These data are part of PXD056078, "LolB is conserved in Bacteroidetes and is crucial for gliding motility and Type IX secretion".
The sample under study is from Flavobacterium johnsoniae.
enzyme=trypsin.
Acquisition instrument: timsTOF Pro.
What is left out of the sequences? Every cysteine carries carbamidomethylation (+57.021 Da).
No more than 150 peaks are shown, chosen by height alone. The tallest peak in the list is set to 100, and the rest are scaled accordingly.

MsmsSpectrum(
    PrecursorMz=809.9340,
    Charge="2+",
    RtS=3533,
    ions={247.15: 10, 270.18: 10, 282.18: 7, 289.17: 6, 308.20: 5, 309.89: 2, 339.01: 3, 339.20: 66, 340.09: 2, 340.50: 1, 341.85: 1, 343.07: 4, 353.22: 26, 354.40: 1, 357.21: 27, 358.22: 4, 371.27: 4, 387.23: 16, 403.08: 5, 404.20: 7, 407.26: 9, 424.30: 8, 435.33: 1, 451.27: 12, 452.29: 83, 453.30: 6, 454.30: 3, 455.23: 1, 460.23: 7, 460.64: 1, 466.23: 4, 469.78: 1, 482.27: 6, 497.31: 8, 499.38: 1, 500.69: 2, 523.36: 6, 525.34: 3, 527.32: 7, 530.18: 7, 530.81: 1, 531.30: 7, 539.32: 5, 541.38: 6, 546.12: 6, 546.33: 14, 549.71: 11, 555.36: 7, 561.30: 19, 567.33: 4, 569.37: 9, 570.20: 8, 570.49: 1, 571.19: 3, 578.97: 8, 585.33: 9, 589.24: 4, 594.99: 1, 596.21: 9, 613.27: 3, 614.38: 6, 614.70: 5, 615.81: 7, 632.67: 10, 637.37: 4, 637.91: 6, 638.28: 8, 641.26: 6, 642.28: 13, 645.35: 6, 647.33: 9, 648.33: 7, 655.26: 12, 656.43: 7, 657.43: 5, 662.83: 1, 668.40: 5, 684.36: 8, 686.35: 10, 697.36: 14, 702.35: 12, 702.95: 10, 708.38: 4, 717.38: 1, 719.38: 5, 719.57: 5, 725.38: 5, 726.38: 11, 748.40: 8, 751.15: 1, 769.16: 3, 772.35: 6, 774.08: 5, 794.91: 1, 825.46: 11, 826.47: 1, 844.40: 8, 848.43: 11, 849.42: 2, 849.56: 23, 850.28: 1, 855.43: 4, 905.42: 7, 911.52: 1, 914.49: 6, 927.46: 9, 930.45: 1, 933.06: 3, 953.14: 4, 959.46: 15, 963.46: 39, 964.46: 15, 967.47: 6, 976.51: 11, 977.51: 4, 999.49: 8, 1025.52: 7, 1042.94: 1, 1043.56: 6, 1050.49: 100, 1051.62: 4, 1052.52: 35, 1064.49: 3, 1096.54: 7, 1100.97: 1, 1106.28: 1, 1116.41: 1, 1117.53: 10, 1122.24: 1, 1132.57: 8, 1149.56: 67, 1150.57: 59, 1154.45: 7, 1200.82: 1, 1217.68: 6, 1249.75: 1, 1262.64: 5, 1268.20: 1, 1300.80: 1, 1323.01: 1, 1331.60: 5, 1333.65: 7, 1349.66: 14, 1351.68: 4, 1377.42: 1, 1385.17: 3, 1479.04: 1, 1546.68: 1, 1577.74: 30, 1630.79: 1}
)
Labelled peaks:
- b3, 270.18
- b4-18, 339.20
- b4, 357.21
- b4 M+1, 358.22
- b5-18, 452.29
- y4, 561.30
- b6, 569.37
- y6, 848.43
- y6 M+1, 849.42
- y7, 963.46
- y7 M+1, 964.46
- y8, 1050.49
- y9, 1149.56
- y9 M+1, 1150.57
- y10, 1262.64
- y11, 1349.66
Proposed peptide: GIVSIVSDTWDLWK, almost certain, 99%
Calculated mass: 1617.8403 Da
Precursor error: +8.1 ppm
Intensity explained: 40%
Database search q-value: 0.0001
Precursor neutral mass: 1617.853 Da
Order not fixed by the main ion series: G1-V3, T9-W10, D11-K14